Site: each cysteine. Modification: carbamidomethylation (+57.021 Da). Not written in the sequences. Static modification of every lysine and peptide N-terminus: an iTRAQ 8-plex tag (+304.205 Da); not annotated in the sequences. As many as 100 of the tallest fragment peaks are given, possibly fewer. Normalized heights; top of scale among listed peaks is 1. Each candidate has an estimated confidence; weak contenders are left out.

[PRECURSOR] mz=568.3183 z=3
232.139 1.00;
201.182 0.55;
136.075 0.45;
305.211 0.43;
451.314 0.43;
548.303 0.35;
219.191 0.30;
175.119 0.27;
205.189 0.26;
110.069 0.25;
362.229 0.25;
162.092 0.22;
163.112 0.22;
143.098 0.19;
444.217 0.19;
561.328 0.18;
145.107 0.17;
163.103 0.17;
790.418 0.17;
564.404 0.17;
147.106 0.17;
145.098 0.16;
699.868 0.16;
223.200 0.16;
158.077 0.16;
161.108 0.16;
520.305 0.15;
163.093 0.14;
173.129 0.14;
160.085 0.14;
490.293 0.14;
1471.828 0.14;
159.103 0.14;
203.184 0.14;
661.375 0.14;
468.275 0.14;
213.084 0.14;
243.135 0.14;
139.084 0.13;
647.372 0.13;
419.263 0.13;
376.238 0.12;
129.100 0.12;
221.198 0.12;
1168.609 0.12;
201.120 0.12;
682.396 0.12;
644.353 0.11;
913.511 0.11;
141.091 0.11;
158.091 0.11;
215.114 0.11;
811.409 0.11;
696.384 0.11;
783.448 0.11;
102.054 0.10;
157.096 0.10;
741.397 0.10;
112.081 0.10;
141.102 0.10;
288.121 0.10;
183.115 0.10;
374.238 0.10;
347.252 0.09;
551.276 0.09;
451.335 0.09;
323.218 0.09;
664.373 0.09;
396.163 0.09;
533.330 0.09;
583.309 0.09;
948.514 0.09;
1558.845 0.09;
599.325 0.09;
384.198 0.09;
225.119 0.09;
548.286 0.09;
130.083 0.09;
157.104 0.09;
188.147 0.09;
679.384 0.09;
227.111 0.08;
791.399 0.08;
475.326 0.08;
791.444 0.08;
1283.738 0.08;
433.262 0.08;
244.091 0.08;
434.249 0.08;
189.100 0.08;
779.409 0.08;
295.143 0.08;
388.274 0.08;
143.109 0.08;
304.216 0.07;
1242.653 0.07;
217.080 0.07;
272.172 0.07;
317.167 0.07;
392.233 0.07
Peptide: GGELEISLRPDGR
ID confidence: 99%
Modifications: only the fixed ones; Molecular formula: C65[13C]7H123N22[15N]O24; Matched intensity: 26%; Bond coverage: 8 of 12; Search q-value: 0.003; Protein's organism: Felis catus; Precursor neutral mass: 1701.933 Da; Order not shown by the fragments: I6-R9, P10-D11
Fragment matches: y1 at 175.119, y2 at 232.139, y4 at 444.217, y8 at 913.511, b1 at 362.229, b2 at 419.263, b3 at 548.303, b4 at 661.375, b5 at 790.418, b11 at 1471.828, y1-NH3 at 158.091, y2-NH3 at 215.114, y6-NH3 at 696.384, a3 at 520.305, imm. E at 102.054, cleaved tag at 305.211

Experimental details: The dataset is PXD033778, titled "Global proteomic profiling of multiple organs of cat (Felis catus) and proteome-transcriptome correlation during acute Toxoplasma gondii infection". Species: Felis catus. Recorded for this sample: time: 7 days post-infection. The proteins were cleaved with trypsin. Spectra from TripleTOF 5600.